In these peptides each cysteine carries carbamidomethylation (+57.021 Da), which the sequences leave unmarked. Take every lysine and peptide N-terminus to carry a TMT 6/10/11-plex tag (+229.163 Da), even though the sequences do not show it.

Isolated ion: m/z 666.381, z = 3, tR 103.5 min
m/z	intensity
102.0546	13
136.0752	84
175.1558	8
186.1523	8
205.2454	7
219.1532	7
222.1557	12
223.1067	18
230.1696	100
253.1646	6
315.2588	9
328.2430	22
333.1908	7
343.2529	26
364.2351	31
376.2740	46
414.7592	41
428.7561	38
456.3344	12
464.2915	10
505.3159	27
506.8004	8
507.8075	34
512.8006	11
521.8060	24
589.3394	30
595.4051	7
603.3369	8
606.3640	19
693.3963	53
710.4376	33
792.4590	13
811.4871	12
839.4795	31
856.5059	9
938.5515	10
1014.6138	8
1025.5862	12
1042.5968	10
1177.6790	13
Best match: LLRDEVSYVSTEK (99%)
Mods: only the fixed ones
Calculated monoisotopic mass: 1996.1247 Da
Bonds covered: 10 of 12
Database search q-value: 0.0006
Protein: Mitochondria-eating protein (SPATA18, A0A671YB77)
Residues: 202-214
Taxon: Sparus aurata
Precursor neutral mass: 1996.121 Da
Order not shown by the fragments: R3-D4, V6-S7
Ions assigned:
102.0546	13	E immonium
136.0752	84	Y immonium
175.1558	8	?
186.1523	8	?
205.2454	7	?
219.1532	7	?
222.1557	12	?
223.1067	18	?
230.1696	100	whole tag
253.1646	6	y2(2+)
315.2588	9	a1
328.2430	22	?
333.1908	7	?
343.2529	26	b1
364.2351	31	b4(2+)
376.2740	46	y1
414.7592	41	?
428.7561	38	b5(2+)
456.3344	12	b2
464.2915	10	?
505.3159	27	y2
506.8004	8	?
507.8075	34	?
512.8006	11	b7-H2O(2+)
521.8060	24	b7(2+)
589.3394	30	y3-NH3
595.4051	7	b3-NH3
603.3369	8	b8(2+)
606.3640	19	y3
693.3963	53	y4
710.4376	33	b4-NH3
792.4590	13	y5
811.4871	12	?
839.4795	31	b5-NH3
856.5059	9	b5
938.5515	10	b6-NH3
1014.6138	8	a7
1025.5862	12	b7-NH3
1042.5968	10	b7
1177.6790	13	?

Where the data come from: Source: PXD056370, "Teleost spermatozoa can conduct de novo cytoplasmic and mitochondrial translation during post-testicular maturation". The sample originates from Sparus aurata. Protein digestion was performed with trypsin. Acquired with HCD fragmentation.